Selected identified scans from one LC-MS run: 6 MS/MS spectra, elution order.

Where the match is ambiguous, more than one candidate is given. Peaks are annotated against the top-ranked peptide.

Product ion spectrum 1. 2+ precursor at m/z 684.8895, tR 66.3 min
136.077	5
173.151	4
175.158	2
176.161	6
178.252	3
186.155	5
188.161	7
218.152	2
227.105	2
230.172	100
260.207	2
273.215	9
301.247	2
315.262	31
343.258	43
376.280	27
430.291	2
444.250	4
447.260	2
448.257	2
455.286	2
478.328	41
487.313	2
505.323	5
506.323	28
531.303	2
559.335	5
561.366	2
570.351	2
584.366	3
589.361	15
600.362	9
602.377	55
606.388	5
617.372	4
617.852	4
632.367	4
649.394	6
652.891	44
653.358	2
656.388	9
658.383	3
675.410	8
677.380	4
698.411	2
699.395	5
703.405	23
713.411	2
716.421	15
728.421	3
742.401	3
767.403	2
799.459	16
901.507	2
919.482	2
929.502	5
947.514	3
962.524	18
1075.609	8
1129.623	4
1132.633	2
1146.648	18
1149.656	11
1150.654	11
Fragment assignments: 376.280 = y_1, 505.323 = y_2, 602.377 = y_3, 716.421 = y_4, 343.258 = b_1, 506.323 = b_2, 653.358 = b_3, 767.403 = b_4, 487.313 = y_2-H2O, 584.366 = y_3-H2O, 698.411 = y_4-H2O, 699.395 = y_4-NH3, 799.459 = y_5-CH4SO, 962.524 = y_6-CH4SO, 589.361 = b_3-CH4SO, 703.405 = b_4-CH4SO, 929.502 = b_6-CH4SO, 315.262 = a_1, 478.328 = a_2, 652.891 = prec-CH4SO^2, 136.077 = imm(Y), 230.172 = whole tag
Hits:
- (+229.16)-LYM(+15.99)NPEK(+229.16) (0.99)
Chemical formula: C56[13C]8H103N11[15N]2O17S
Precursor error: +8.7 ppm
Protein's organism: Desulfitobacterium hafniense
Measured neutral mass: 1367.764 Da

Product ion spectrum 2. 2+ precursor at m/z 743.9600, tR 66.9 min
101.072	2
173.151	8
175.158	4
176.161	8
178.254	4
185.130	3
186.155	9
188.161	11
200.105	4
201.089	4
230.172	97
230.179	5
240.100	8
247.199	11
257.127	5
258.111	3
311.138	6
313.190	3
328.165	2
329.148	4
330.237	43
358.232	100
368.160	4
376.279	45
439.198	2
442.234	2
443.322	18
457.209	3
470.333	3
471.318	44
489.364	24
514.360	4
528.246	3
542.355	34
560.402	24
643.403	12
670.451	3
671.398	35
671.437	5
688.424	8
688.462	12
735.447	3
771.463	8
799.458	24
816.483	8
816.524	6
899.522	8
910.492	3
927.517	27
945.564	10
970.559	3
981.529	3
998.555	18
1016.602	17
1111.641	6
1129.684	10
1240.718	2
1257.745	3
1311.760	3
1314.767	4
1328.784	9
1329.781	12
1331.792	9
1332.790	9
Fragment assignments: 376.279 = y_1, 489.364 = y_2, 560.402 = y_3, 688.462 = y_4, 816.524 = y_5, 945.564 = y_6, 1016.602 = y_7, 1129.684 = y_8, 358.232 = b_1, 471.318 = b_2, 542.355 = b_3, 671.398 = b_4, 799.458 = b_5, 927.517 = b_6, 998.555 = b_7, 1111.641 = b_8, 670.451 = y_4-H2O, 671.437 = y_4-NH3, 910.492 = b_6-NH3, 981.529 = b_7-NH3, 330.237 = a_1, 443.322 = a_2, 514.360 = a_3, 643.403 = a_4, 771.463 = a_5, 899.522 = a_6, 970.559 = a_7, 735.447 = prec-NH3^2, 185.130 = internal-IA, 200.105 = internal-QA, 201.089 = internal-AE, 240.100 = internal-EQ-H2O, 257.127 = internal-QQ, 258.111 = internal-EQ, 311.138 = internal-AEQ-H2O, 313.190 = internal-QAL, 328.165 = internal-QQA, 329.148 = internal-AEQ, 442.234 = internal-IAEQ, 457.209 = internal-AEQQ, 101.072 = imm(Q), 230.172 = whole tag
Hits:
- (+229.16)-QIAEQQALK(+229.16) (0.99)
Chemical formula: C60[13C]8H117N15[15N]2O19
Precursor error: +9.0 ppm
Protein's organism: Desulfitobacterium hafniense
Measured neutral mass: 1485.905 Da

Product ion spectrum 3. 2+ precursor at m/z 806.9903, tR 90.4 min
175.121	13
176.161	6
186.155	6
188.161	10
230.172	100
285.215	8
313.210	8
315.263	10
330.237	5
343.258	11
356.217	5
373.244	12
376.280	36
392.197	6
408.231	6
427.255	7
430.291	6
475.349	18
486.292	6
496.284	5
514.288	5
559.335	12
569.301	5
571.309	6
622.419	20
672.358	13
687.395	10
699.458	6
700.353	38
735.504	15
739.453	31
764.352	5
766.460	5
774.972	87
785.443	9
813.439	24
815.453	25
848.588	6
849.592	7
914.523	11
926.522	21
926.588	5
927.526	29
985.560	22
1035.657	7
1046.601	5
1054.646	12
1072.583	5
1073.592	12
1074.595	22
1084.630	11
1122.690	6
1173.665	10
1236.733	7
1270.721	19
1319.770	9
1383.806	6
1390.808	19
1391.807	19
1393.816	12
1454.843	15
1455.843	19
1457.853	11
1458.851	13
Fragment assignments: 175.121 = y_1, 699.458 = y_6, 926.588 = y_8, 1054.646 = y_9, 1270.721 = y_11, 343.258 = b_1, 430.291 = b_2, 559.335 = b_3, 687.395 = b_4, 815.453 = b_5, 914.523 = b_6, 985.560 = b_7, 1084.630 = b_8, 315.263 = a_1, 230.172 = whole tag
Hits:
- (+229.16)-LSEQQVAVIQLR (0.99)
Chemical formula: C68[13C]4H126N19[15N]O21
Precursor error: +9.3 ppm
Protein's organism: Desulfitobacterium hafniense
Measured neutral mass: 1611.966 Da
Probable co-eluting peptide: (+229.16)-M(+15.99)NSGEILFVK(+229.16)/2 at m/z 806.47, with 376.280 = y_1, 475.349 = y_2, 622.419 = y_3, 735.504 = y_4, 764.352 = b_5, 848.588 = y_5

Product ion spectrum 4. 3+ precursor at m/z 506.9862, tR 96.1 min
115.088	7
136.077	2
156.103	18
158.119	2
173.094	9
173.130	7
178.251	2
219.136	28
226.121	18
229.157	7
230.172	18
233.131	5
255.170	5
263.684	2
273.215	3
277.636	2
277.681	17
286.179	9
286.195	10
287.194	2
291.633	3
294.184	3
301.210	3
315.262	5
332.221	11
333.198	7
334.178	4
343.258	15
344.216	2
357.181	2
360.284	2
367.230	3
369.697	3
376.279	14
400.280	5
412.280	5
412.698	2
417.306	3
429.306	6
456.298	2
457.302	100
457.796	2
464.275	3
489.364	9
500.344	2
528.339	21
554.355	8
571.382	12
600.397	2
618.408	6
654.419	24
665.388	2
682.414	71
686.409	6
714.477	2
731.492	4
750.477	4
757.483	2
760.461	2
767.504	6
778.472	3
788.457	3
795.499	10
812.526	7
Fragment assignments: 376.279 = y_1, 489.364 = y_2, 618.408 = y_3, 731.492 = y_4, 287.194 = b_1, 400.280 = b_2, 528.339 = b_3, 788.457 = b_5, 600.397 = y_3-H2O, 500.344 = a_3, 760.461 = a_5, 136.077 = imm(Y), 230.172 = whole tag
Hits:
- (+229.16)-GLQPYLEIK(+229.16) (0.90)
Chemical formula: C66[13C]8H121N13[15N]2O18
Precursor error: +9.5 ppm
Protein's organism: Desulfitobacterium hafniense
Measured neutral mass: 1517.937 Da

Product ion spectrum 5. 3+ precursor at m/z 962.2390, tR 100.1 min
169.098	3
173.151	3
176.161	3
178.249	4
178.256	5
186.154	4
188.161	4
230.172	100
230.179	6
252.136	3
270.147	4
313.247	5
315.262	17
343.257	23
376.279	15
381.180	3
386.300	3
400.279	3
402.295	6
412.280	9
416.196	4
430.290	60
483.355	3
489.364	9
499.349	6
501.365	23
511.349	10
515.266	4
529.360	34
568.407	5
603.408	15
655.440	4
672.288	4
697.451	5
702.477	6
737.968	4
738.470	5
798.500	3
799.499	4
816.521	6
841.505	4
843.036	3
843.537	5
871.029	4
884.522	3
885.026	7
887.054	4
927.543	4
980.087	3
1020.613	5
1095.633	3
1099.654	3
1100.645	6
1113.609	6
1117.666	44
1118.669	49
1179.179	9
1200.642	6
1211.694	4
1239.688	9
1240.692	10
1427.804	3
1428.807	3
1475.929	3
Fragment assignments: 376.279 = y_1, 489.364 = y_2, 603.408 = y_3, 702.477 = y_4, 816.521 = y_5, 1020.613 = y_7, 1117.666 = y_8, 737.968 = y_9^2, 843.036 = y_11^2, 343.257 = b_1, 430.290 = b_2, 529.360 = b_3, 697.451 = b_5, 798.500 = b_6, 927.543 = b_7, 1113.609 = b_9, 1200.642 = b_10, 884.522 = b_13^2, 799.499 = y_5-NH3, 1100.645 = y_8-NH3, 412.280 = b_2-H2O, 511.349 = b_3-H2O, 315.262 = a_1, 402.295 = a_2, 501.365 = a_3, 169.098 = internal-PA, 252.136 = internal-PAT-H2O, 270.147 = internal-PAT, 416.196 = internal-PGFN, 515.266 = internal-PGFNV, 568.407 = internal-PLK(+229.16), 655.440 = internal-SPLK(+229.16), 230.172 = whole tag, 738.470 = y_9^2 iso1, 843.537 = y_11^2 iso1, 1118.669 = y_8 iso1
Hits:
- (+229.16)-ISVPATEGESPLK(+229.16)PGFNVNLK(+229.16) (0.99)
Chemical formula: C123[13C]12H221N28[15N]3O37
Precursor error: +9.5 ppm
Protein's organism: Desulfitobacterium hafniense
Measured neutral mass: 2883.695 Da

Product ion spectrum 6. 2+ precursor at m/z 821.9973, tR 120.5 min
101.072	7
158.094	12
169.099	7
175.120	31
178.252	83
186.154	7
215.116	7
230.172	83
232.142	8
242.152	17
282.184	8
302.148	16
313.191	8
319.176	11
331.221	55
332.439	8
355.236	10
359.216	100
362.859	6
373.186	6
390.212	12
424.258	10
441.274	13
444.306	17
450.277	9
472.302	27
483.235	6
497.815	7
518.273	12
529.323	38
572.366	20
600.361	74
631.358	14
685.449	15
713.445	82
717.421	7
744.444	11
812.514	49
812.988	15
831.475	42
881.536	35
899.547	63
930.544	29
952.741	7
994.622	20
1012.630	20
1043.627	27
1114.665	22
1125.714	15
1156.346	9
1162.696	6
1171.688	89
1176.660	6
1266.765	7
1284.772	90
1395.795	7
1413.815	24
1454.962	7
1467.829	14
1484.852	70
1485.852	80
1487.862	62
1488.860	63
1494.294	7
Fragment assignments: 175.120 = y_1, 232.142 = y_2, 319.176 = y_3, 390.212 = y_4, 518.273 = y_5, 631.358 = y_6, 744.444 = y_7, 831.475 = y_8, 930.544 = y_9, 1043.627 = y_10, 1114.665 = y_11, 1171.688 = y_12, 1284.772 = y_13, 359.216 = b_1, 472.302 = b_2, 529.323 = b_3, 600.361 = b_4, 713.445 = b_5, 812.514 = b_6, 899.547 = b_7, 1012.630 = b_8, 1125.714 = b_9, 158.094 = y_1-NH3, 215.116 = y_2-NH3, 302.148 = y_3-NH3, 373.186 = y_4-NH3, 1266.765 = y_13-H2O, 881.536 = b_7-H2O, 994.622 = b_8-H2O, 331.221 = a_1, 444.306 = a_2, 572.366 = a_4, 685.449 = a_5, 812.988 = prec-H2O^2, 242.152 = internal-LQ, 313.191 = internal-LQA, 355.236 = internal-LLQ, 101.072 = imm(Q), 230.172 = whole tag
Hits:
- (+229.16)-ELGALVSLLQASGR (0.99)
Chemical formula: C69[13C]4H128N19[15N]O22
Precursor error: +11.2 ppm
Protein's organism: Desulfitobacterium hafniense
Measured neutral mass: 1641.980 Da

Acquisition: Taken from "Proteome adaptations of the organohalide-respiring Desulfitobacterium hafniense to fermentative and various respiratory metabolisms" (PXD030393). The sample derives from Desulfitobacterium hafniense DCB-2. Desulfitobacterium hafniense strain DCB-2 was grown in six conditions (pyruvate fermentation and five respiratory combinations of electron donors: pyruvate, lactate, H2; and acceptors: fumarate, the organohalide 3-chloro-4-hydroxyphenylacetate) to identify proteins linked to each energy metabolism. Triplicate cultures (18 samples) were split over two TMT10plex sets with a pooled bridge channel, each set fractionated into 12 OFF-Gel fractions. Recorded for this sample: strain: DCB-2; material: cells; extract: OFF-Gel peptide fraction; fraction: 07. Enzymatic digestion was performed using trypsin. The fragmentation method was HCD, and the measurements were made on Orbitrap Fusion Lumos.